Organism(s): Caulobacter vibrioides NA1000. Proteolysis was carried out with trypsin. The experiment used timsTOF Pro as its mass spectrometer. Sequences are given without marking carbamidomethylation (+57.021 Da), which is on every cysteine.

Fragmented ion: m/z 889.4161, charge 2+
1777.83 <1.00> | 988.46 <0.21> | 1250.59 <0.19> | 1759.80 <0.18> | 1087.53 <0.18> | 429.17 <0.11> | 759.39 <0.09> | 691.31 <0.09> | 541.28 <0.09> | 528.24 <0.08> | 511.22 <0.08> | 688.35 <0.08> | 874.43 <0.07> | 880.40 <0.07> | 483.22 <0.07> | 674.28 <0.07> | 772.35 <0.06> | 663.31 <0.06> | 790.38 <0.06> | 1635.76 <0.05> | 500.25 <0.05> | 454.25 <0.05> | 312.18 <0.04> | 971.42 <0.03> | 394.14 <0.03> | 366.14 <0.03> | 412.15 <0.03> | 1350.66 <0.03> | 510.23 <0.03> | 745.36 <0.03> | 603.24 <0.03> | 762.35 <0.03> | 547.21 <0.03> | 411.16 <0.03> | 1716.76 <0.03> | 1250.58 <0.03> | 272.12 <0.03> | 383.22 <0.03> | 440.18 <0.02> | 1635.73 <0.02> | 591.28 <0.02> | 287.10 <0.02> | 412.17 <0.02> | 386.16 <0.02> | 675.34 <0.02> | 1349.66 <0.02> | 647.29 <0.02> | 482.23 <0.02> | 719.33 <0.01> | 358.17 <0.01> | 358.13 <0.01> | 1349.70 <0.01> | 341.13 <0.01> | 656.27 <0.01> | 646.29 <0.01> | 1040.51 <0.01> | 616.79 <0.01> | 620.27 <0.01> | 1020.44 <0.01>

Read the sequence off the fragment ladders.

Precursor m/z 889.4161 at 2+ works out to 1776.818 Da neutral mass.

y ions in order from the C-terminus, measured from water plus a proton (19.018):
y2 312.18: +293.16 = maybe H + R; order not shown
y3 383.22: +71.04 = A
y4 454.25: +71.03 = A
y5 541.28: +87.03 = S
y6 688.35: +147.07 = F
y7 759.39: +71.04 = A
y8 874.43: +115.04 = D
y9 988.46: +114.03 = N
y10 1087.53: +99.07 = V
y11 1250.59: +163.06 = Y
y12 1349.66: +99.07 = V
y 1635.76: +286.10 = an open gap
Last y -> MH+ (whole peptide): 142.06 = perhaps A + A

Starting from a proton (1.007), the b series reads from the N-terminus:
b 429.17: +428.16 = an open gap
b 528.24: +99.07 = V
b 691.31: +163.07 = Y
b 790.38: +99.07 = V

So far the sequence reads <gap 142.06><gap 286.10>VYVNDAFSAA<gap 293.16>, with masses in place of the unread parts.

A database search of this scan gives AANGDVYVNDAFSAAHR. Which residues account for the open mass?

142.06 = AA (calculated 142.074)
286.10 = NGD (calculated 286.091)
293.16 = HR (calculated 293.160)
Whole peptide: calculated 1776.818 Da, measured 1776.818.

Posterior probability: 99%
Annotated peaks: 312.18 [y2], 383.22 [y3], 454.25 [y4], 541.28 [y5], 688.35 [y6], 759.39 [y7], 874.43 [y8], 988.46 [y9], 1087.53 [y10], 1250.59 [y11], 1349.66 [y12], 675.34 [y12++], 1635.76 [y15], 429.17 [b5], 528.24 [b6], 691.31 [b7], 790.38 [b8], 971.42 [y9-NH3], 616.79 [y11-H2O++], 411.16 [b5-H2O], 412.15 [b5-NH3], 510.23 [b6-H2O], 511.22 [b6-NH3], 674.28 [b7-NH3], 500.25 [a6], 663.31 [a7], 880.40 [p-H2O++], 1777.83 [p], 272.12 [internal GDV], 287.10 [internal NGD], 386.16 [internal NGDV]